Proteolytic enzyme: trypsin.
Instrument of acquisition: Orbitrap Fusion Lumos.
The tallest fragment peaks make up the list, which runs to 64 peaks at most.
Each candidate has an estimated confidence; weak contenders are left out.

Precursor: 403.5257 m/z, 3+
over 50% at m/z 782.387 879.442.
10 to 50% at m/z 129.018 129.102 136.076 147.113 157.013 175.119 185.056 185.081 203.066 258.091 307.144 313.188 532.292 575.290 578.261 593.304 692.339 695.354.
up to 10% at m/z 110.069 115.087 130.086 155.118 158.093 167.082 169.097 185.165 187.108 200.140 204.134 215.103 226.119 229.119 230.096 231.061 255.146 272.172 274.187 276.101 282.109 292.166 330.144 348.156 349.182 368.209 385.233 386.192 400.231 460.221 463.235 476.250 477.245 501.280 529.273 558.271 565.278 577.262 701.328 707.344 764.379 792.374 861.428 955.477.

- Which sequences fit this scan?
  VDDPSYKPC[Carbamidomethyl]K, 0.99

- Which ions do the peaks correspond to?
  y(7)	879.442
y(6)	782.387
y(1)-H2O	129.102
y(4)	532.292
y(5)	695.354
int. PC[Carbamidomethyl]	258.091
y(2)	307.144
y(1)	147.113
imm Y	136.076
int. DD-CO	203.066
y(7)-H2O	861.428
int. PSYK	476.250
int. YK	292.166
a(2)	187.108
y(6)-H2O	764.379
int. DD	231.061
y(1)-NH3	130.086
int. PSY-H2O	330.144
b(2)	215.103
int. PC[Carbamidomethyl]-CO	230.096
int. PSY	348.156

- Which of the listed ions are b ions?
  b2.